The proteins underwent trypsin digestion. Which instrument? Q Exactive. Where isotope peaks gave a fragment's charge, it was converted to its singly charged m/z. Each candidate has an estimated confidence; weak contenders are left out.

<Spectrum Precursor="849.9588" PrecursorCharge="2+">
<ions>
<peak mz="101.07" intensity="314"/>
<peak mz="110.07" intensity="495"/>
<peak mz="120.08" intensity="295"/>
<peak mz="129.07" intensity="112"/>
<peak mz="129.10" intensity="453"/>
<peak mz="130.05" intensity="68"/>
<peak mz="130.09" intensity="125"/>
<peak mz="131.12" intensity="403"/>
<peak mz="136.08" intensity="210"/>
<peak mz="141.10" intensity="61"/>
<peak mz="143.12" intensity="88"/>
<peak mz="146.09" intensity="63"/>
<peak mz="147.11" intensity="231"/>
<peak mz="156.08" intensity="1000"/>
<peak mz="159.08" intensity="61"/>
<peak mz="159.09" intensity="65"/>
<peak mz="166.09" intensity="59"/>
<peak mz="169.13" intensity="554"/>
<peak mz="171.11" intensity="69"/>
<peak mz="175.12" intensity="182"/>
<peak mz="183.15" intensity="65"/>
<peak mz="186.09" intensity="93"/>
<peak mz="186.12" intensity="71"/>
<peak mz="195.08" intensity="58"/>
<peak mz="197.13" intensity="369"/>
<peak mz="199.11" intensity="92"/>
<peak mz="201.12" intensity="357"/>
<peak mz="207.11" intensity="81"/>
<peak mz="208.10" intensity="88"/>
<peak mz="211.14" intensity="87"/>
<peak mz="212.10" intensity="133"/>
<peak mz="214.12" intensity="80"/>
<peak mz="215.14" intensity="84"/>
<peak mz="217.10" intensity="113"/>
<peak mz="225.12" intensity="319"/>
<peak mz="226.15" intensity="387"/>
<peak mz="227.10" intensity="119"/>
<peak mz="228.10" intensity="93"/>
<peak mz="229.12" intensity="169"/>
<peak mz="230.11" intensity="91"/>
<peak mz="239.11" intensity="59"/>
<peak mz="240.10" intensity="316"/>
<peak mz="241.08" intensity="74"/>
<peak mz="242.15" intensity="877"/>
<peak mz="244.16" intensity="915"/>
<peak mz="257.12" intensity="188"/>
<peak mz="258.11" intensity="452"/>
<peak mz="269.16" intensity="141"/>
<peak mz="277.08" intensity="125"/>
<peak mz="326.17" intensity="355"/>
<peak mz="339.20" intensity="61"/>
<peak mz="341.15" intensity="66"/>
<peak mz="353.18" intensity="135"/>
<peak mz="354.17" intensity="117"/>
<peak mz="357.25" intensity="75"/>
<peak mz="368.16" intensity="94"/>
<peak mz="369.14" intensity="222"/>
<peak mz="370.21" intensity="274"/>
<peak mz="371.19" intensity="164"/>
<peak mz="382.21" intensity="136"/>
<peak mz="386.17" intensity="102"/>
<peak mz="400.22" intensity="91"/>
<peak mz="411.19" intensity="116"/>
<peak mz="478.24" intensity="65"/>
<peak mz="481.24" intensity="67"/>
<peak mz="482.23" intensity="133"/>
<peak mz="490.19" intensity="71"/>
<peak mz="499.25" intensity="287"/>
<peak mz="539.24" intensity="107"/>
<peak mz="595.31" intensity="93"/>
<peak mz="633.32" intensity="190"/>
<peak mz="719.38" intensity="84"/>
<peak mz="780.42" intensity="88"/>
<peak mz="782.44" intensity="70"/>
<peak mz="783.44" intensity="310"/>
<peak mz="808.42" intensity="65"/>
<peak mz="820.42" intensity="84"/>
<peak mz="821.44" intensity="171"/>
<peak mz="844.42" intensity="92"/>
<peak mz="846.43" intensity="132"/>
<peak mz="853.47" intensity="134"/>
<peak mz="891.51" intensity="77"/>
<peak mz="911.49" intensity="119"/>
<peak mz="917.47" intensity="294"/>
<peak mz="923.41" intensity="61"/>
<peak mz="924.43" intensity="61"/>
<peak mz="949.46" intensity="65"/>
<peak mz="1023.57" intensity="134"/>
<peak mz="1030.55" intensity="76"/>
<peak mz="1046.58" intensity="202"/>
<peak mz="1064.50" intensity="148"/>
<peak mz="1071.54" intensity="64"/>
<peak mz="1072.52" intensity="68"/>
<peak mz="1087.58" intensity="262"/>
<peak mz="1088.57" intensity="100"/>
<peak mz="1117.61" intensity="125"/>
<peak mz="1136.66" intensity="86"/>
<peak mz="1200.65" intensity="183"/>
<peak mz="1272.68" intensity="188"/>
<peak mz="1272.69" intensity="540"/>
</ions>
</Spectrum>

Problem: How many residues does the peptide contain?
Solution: 15 residues.

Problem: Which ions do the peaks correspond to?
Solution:
- y(1) +K, 147.11
- y(2) +P, 244.16
- y(3) +I, 357.25
- y(5) +M[+15.9949]E, 633.32
- y(7) +NV, 846.43
- y(8) +A, 917.47
- y(9) +L, 1030.55
- y(10) +G, 1087.58
- y(11) +L, 1200.65
- b(2) +IQ, 242.15
- b(3) +Q, 370.21
- b(4) +E, 499.25
- b(7) +LGL, 782.44
- b(8) +A, 853.47
- y(1)-H2O, 129.10
- y(1)-NH3, 130.09
- y(2)-H2O, 226.15
- y(10)-CH4SO, 1023.57
- y(11)-CH4SO, 1136.66
- b(2)-NH3, 225.12
- b(3)-NH3, 353.18
- b(4)-H2O, 481.24
- b(4)-NH3, 482.23
- b(5)-NH3, 595.31
- int. QQE-H2O, 368.16
- int. QEL, 371.19
- int. QQE, 386.17
- int. NVM[+15.9949]E, 490.19
- Imm-Q, 101.07

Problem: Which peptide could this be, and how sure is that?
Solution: IQQELGLANVM[+15.9949]EIPK
Conf.: 99%

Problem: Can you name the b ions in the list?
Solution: b2, b3, b4, b7 and b8.

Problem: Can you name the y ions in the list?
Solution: y1, y2, y3, y5, y7, y8, y9, y10 and y11.